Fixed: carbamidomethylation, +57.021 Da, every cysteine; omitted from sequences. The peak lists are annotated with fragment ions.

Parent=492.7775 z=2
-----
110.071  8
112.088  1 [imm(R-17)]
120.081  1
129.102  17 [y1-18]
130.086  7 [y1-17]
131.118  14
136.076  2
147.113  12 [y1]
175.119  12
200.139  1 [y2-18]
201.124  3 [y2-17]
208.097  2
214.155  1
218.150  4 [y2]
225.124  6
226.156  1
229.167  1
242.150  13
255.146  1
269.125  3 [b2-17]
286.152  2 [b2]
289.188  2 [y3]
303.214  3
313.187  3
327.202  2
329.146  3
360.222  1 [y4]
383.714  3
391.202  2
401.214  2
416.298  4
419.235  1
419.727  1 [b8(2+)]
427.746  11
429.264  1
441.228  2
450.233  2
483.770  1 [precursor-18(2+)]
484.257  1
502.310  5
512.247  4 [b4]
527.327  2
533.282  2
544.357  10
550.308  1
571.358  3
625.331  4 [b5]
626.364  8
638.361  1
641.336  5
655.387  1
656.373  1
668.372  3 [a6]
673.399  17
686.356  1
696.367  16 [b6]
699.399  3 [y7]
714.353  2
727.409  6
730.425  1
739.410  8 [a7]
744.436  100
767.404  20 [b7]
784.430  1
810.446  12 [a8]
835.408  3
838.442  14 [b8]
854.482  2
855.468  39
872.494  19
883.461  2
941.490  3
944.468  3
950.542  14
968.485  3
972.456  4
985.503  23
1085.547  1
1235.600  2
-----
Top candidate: ERPEIAAAK
Match probability: 0.98
Alternatives: n/a
Mods: none | Chemical formula: C42H73N13O14 | Monoisotopic mass: 983.5400 Da | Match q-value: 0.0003 | Neutral mass: 983.540 Da
Probable co-eluting peptide: RVYGGQSSHIPM[+15.9949]K (3+, m/z 492.59): 391.202 -> y3; 533.282 -> b5; 835.408 -> b8; 1085.547 -> b10

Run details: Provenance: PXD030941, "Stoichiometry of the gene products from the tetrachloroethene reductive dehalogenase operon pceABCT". Digestion protease: trypsin. Acquired on Orbitrap Exploris 480.